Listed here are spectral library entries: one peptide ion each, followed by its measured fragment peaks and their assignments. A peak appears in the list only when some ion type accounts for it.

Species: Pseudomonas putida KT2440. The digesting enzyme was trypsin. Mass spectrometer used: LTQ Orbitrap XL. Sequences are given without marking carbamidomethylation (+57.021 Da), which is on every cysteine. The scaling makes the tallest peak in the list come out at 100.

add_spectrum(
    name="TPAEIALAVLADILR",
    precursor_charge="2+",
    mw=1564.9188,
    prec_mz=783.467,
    peaks=[(171.113, 15.4, "a2"), (175.118, 14.2, "y1"), (199.107, 21.2, "b2"), (270.144, 27.5, "b3"), (298.140, 27.0, "int PAE"), (371.190, 3.8, "a4"), (399.186, 74.5, "b4"), (401.286, 14.0, "y3"), (411.223, 4.2, "int PAEI"), (484.275, 7.9, "a5"), (512.270, 16.5, "b5"), (583.302, 17.0, "b6"), (587.348, 14.0, "y5"), (700.428, 24.6, "y6"), (799.503, 45.0, "y7"), (870.535, 82.3, "y8"), (983.620, 65.2, "y9"), (1054.661, 100.0, "y10"), (1167.739, 36.3, "y11"), (1296.796, 13.2, "y12"), (1367.830, 8.7, "y13")]
)
ID confidence: high, 99%